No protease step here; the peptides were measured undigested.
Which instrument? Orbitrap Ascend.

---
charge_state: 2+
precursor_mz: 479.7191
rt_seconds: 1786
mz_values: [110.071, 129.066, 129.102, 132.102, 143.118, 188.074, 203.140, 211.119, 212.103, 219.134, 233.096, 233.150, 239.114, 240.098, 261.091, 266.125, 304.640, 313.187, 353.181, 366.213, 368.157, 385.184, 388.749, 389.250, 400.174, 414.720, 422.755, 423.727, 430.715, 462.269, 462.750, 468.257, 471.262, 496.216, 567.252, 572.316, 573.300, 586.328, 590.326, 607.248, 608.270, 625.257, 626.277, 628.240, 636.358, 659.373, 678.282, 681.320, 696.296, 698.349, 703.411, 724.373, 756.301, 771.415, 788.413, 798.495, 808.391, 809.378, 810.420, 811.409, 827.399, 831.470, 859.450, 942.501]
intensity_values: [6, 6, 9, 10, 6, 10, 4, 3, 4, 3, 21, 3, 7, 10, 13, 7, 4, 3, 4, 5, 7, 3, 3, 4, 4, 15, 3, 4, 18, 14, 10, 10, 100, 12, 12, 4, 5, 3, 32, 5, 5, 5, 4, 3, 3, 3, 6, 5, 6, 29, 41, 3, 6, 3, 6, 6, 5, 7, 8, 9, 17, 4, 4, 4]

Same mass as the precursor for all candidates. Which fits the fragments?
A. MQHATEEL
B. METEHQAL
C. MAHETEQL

B

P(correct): 99%
Peak identities: 110.071: imm H; 132.102: y1; 203.140: y2; 233.096: a2; 261.091: b2; 313.187: y3-H2O; 368.157: int. TEH; 468.257: y4; 496.216: int. TEHQ; 628.240: b5; 681.320: y6-NH3; 698.349: y6; 756.301: b6; 809.378: y7-H2O; 827.399: y7
Likely interfering peptide: QQIQRSSL/2 at m/z 480.27, with 219.134: y2; 462.269: y4; 590.326: y5; 703.411: y6; 831.470: y7